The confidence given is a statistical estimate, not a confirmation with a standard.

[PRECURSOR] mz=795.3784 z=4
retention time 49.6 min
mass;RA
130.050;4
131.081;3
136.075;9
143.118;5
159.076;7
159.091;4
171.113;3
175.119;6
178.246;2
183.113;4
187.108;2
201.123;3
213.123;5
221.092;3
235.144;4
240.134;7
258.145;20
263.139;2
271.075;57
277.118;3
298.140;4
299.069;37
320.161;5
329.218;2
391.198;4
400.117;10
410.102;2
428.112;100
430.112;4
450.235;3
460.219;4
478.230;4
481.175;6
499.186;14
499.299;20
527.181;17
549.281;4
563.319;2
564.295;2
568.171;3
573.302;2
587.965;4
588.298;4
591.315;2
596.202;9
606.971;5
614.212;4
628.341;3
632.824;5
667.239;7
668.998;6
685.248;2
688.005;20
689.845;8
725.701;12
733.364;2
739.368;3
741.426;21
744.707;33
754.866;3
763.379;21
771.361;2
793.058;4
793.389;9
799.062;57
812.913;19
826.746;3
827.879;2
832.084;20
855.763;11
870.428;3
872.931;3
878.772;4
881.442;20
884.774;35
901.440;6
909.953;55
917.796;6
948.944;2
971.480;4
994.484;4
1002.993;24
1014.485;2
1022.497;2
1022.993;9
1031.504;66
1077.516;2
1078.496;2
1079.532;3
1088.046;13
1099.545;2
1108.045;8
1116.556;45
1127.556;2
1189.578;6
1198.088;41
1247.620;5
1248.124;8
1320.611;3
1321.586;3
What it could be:
#1 C(triox)FEVSAVYGLGWGHVFNHRDDLEPINR - 0.90
Matched intensity: 90%
Cleavages seen: 22 of 26
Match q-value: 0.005
Order not shown by the fragments: C1-F2, P24-N26
What each peak is: 175.119 = y1 | 499.299 = y4 | 628.341 = y5 | 741.426 = y6 | 971.480 = y8 | 564.295 = y9++ | 632.824 = y10++ | 689.845 = y11++ | 763.379 = y12++ | 812.913 = y13++ | 881.442 = y14++ | 587.965 = y14+++ | 909.953 = y15++ | 606.971 = y15+++ | 1002.993 = y16++ | 668.998 = y16+++ | 1031.504 = y17++ | 688.005 = y17+++ | 1088.046 = y18++ | 725.701 = y18+++ | 1116.556 = y19++ | 744.707 = y19+++ | 1198.088 = y20++ | 799.062 = y20+++ | 1247.620 = y21++ | 832.084 = y21+++ | 855.763 = y22+++ | 884.774 = y23+++ | 917.796 = y24+++ | 299.069 = b2 | 428.112 = b3 | 527.181 = b4 | 614.212 = b5 | 685.248 = b6 | 754.866 = y12-NH3++ | 872.931 = y14-NH3++ | 901.440 = y15-NH3++ | 994.484 = y16-NH3++ | 1022.497 = y17-H2O++ | 1022.993 = y17-NH3++ | 1079.532 = y18-NH3++ | 1108.045 = y19-NH3++ | 1189.578 = y20-NH3++ | 410.102 = b3-H2O | 596.202 = b5-H2O | 667.239 = b6-H2O | 271.075 = a2 | 400.117 = a3 | 499.186 = a4 | 131.081 = int(SA-CO) | 143.118 = int(AV-CO) | 159.076 = int(SA) | 171.113 = int(AV) | 187.108 = int(VS) | 221.092 = int(YG) | 235.144 = int(VY-CO) | 240.134 = int(VSA-H2O) | 258.145 = int(VSA) | 263.139 = int(VY) | 277.118 = int(FE) | 320.161 = int(VYG) | 391.198 = int(AVYG) | 136.075 = Y immonium | 159.091 = W immonium | 588.298 = y14+++ isotope | 1248.124 = y21++ isotope

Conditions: Origin (species): Prevotella intermedia ATCC 25611 = DSM 20706. Proteins were digested with trypsin. Tandem mass spectra were obtained on Orbitrap Fusion Lumos.